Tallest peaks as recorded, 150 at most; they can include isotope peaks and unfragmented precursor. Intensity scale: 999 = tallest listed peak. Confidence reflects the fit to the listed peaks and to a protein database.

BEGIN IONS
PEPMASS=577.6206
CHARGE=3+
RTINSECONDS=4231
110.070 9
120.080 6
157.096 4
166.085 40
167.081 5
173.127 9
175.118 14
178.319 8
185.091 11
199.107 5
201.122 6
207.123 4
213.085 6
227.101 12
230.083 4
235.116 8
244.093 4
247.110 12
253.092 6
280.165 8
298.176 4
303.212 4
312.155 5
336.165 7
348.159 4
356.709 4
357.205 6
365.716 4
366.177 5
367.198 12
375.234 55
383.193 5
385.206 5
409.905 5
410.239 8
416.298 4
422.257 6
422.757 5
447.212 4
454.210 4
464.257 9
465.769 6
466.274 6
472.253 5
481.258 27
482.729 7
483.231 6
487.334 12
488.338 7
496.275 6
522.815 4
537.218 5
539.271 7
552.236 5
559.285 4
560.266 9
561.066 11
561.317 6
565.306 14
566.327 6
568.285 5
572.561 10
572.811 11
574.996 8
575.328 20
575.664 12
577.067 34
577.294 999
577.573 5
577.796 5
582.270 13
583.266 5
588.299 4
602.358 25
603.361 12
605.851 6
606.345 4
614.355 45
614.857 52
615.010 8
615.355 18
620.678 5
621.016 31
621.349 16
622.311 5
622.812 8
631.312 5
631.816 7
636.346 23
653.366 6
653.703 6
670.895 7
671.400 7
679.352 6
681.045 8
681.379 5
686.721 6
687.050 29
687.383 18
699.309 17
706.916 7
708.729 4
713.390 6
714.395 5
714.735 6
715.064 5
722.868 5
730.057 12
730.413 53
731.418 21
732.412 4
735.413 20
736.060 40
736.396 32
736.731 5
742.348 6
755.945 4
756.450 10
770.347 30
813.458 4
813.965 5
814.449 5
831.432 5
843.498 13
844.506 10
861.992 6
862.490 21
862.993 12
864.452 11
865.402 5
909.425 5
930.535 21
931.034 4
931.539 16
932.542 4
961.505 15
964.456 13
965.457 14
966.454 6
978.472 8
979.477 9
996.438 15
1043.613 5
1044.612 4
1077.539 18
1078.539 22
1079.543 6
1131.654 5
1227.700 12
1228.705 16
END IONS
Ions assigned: 175.118 y1; 375.234 y3; 565.306 y4; 636.346 y5; 735.413 y6; 864.452 y7; 961.505 y8; 481.258 y8++; 253.092 b2; 366.177 b3; 552.236 b5; 699.309 b6; 770.347 b7; 996.438 b9; 472.253 y8-H2O++; 742.348 a7; 110.070 imm. H; 120.080 imm. F
Peptide: DHIEGFAPEVAW(kyn)VTR
Est. probability: 90%
Modifications: oxidation to kynurenine on W12
Monoisotopic mass: 1729.8424 Da
Precursor error: -1.4 ppm
Measured neutral mass: 1729.840 Da
Stretches of unproven order: D1-H2, E4-G5, V13-T14

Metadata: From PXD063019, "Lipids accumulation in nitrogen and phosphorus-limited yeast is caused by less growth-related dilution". Species in the dataset: Yarrowia lipolytica and Rhodotorula toruloides. Recorded for this sample: strain: IFO0880; material: cells; method: label-free data-dependent acquisition, Orbitrap Fusion Lumos. Digestion of the proteins employed trypsin. Precursor fragmentation: HCD.